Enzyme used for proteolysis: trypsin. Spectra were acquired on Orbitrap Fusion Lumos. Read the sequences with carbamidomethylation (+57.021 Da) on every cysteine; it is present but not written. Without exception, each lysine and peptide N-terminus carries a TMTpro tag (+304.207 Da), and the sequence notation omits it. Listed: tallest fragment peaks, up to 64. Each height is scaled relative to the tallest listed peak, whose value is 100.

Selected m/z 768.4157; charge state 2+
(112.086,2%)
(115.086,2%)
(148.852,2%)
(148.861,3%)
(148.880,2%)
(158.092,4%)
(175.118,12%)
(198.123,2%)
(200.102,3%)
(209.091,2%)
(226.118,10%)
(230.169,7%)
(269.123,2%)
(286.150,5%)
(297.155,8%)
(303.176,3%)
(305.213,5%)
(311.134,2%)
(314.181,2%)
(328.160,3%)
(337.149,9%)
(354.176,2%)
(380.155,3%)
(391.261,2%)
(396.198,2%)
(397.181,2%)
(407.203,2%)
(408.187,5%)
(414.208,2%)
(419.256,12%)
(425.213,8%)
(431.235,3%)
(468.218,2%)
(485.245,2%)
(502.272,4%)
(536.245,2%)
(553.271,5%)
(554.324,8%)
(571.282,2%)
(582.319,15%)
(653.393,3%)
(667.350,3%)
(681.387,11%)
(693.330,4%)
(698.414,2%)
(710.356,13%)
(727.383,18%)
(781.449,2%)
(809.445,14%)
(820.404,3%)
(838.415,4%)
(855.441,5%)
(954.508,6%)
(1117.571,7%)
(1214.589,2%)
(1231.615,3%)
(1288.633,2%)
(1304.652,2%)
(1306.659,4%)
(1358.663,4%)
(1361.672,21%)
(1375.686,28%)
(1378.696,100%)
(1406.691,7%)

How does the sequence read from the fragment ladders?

Precursor record: m/z 768.4157 | charge 2+ | neutral mass 1534.817 Da.

y ladder, read from the C-terminal end, beginning with water plus a proton (19.018):
y1 175.118: +156.100 = R
y2 303.176: +128.058 = Q
y3 431.235: +128.059 = Q
y4 502.272: +71.037 = A
y6 727.383: +225.111 = a mass that would fit P + Q
y7 855.441: +128.058 = Q
y8 954.508: +99.067 = V
y9 1117.571: +163.063 = Y
MH+ exceeds the last y ion by 418.25, corresponding to N with the terminal +304.21

b ladder (N-terminus first), start = proton (1.007):
b1 419.256: +418.249 = N with the terminal +304.21
b2 582.319: +163.063 = Y
b3 681.387: +99.068 = V
b4 809.445: +128.058 = Q

Partial sequence: NYVQ[gap 225.111]AQQR.

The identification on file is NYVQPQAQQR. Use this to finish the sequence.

225.111 Da is PQ, whose residues add up to 225.111.
The peptide's calculated mass is 1534.818 Da.

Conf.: 99%
Explained peaks:
  727.383 y6+
  582.319 b2+
  809.445 b4+
  710.356 y6-NH3+
  419.256 b1+
  175.118 y1+
  681.387 b3+
  425.213 int(QPQA)
  554.324 a2+
  297.155 int(PQA)
  1117.571 y9+
  954.508 y8+
  305.213 intact tag
  855.441 y7+
  553.271 int(PQAQQ)
  286.150 y2-NH3+
  502.272 y4+
  838.415 y7-NH3+
  158.092 y1-NH3+
  653.393 a3+
  303.176 y2+
  328.160 int(QAQ)
  431.235 y3+
  414.208 y3-NH3+
  485.245 y4-NH3+
  354.176 int(QPQ)
  391.261 a1+
  112.086 immonium R-NH3
  781.449 a4+